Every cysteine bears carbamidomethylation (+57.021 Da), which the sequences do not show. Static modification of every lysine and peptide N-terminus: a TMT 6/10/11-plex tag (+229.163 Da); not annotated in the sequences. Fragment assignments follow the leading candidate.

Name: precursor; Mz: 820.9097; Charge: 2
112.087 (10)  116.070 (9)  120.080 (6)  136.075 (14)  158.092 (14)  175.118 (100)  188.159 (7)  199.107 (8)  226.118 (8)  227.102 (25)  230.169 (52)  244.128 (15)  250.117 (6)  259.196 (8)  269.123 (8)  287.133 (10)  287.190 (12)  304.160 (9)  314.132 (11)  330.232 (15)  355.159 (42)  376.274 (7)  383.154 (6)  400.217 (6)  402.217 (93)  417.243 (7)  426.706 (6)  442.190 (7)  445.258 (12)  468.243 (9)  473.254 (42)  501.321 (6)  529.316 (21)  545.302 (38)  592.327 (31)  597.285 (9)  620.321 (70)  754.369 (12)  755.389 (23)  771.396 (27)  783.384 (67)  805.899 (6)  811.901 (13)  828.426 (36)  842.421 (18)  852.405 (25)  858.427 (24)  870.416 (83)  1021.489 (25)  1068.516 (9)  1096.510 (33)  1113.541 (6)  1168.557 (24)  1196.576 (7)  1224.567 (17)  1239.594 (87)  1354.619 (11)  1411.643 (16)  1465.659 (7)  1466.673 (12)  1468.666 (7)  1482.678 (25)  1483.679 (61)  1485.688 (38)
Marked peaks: 175.118 = y1 +R, 304.160 = y2 +E, 417.243 = y3 +L, 545.302 = y4 +Q, 771.396 = y6 +PE, 858.427 = y7 +S, 1021.489 = y8 +Y, 1168.557 = y9 +F, 1239.594 = y10 +A, 1354.619 = y11 +D, 287.190 = b1 +G, 402.217 = b2 +D, 473.254 = b3 +A, 620.321 = b4 +F, 783.384 = b5 +Y, 870.416 = b6 +S, 1096.510 = b8 +PE, 1224.567 = b9 +Q, 158.092 = y1-NH3, 287.133 = y2-NH3, 400.217 = y3-NH3, 754.369 = y6-NH3, 852.405 = b6-H2O, 259.196 = a1, 445.258 = a3, 592.327 = a4, 755.389 = a5, 842.421 = a6, 1068.516 = a8, 1196.576 = a9, 811.901 = parent-H2O 2+, 199.107 = internal PE-CO, 227.102 = internal PE, 314.132 = internal SPE, 355.159 = internal PEQ, 442.190 = internal SPEQ, 468.243 = internal PEQL, 597.285 = internal PEQLE, 112.087 = imm(R-NH3), 120.080 = imm(F), 136.075 = imm(Y), 230.169 = intact tag
Match: GDAFYSPEQLER
Match confidence: high
Modifications: only the fixed ones; Calculated monoisotopic mass: 1639.8045 Da; Matched intensity: 78%; Bonds covered: 10 of 11; Protein match: Uncharacterized protein (CHLRE_17g740261v5, A0A2K3CRP4); Protein's organism: Chlamydomonas reinhardtii; Measured neutral mass: 1639.805 Da; Order not fixed by the main ion series: P7-E8

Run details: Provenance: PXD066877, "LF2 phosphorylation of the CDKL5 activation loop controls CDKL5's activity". The sample material stems from Chlamydomonas reinhardtii. The study asks how the kinase CDKL5 (LF5) is activated by LF2 and how its loss changes cilia in Chlamydomonas. Purified flagella from wild type and lf5 mutant cells, along with CDKL5 mutant and rescued strains, were compared by TMT-labelled proteomics and phosphoproteomics. Each run holds a TMT mix of several strains. Sample conditions: method: TMT 6-plex, Q Exactive Plus. The digest was prepared with trypsin. Fragmentation method: HCD.